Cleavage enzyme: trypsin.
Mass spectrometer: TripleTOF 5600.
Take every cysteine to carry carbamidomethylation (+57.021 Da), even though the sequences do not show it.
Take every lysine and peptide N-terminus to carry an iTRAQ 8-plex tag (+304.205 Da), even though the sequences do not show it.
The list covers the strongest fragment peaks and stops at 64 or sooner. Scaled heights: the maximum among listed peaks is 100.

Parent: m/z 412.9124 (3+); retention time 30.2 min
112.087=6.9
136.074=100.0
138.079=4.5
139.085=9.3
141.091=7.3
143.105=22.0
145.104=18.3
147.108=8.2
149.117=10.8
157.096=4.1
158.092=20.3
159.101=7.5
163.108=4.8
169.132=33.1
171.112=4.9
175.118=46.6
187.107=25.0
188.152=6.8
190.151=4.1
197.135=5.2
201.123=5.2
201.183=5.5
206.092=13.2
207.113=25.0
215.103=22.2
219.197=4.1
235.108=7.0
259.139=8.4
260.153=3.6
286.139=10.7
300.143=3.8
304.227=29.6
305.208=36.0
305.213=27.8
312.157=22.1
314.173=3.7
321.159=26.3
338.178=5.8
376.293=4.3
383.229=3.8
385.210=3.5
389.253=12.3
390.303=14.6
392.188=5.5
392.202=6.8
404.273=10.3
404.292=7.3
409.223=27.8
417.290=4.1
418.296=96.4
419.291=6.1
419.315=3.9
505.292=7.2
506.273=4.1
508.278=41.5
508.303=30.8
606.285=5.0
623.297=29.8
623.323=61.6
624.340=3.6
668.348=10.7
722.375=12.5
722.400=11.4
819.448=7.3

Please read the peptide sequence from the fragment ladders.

Precursor m/z = 412.9124, charge = 3+, neutral mass = 1235.715 Da.

y ladder, starting at 19.018 for water plus a proton, read from the C-terminus:
y1 175.118: +156.100 = R
y2 338.178: +163.060 = Y
y3 409.223: +71.045 = A
y4 508.278: +99.055 = V
y5 623.323: +115.045 = D
y6 722.375: +99.052 = V
Intact peptide (MH+) less the final y ion: 514.35 = perhaps L/I + P, after taking off the terminal +304.21 (order unknown)

Sequence with mass gaps: <gap 514.35>VDVAYR.

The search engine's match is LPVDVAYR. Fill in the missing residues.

[+304.2054]-LP accounts for the 514.35 gap (calc. 514.342).
Calculated mass 1235.718 Da; observed 1235.715 Da.

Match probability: 99%
Peak assignments: [(112.087, "immonium R-NH3"), (136.074, "immonium Y"), (158.092, "y1-NH3"), (171.112, "internal-VA"), (175.118, "y1"), (187.107, "internal-VD-CO"), (207.113, "internal-AY-CO"), (215.103, "internal-VD"), (235.108, "internal-AY"), (286.139, "internal-DVA"), (305.213, "whole tag"), (312.157, "y5++"), (321.159, "y2-NH3"), (338.178, "y2"), (390.303, "a1"), (392.188, "y3-NH3"), (409.223, "y3"), (418.296, "b1"), (508.278, "y4"), (606.285, "y5-NH3"), (623.323, "y5"), (722.375, "y6"), (819.448, "y7")]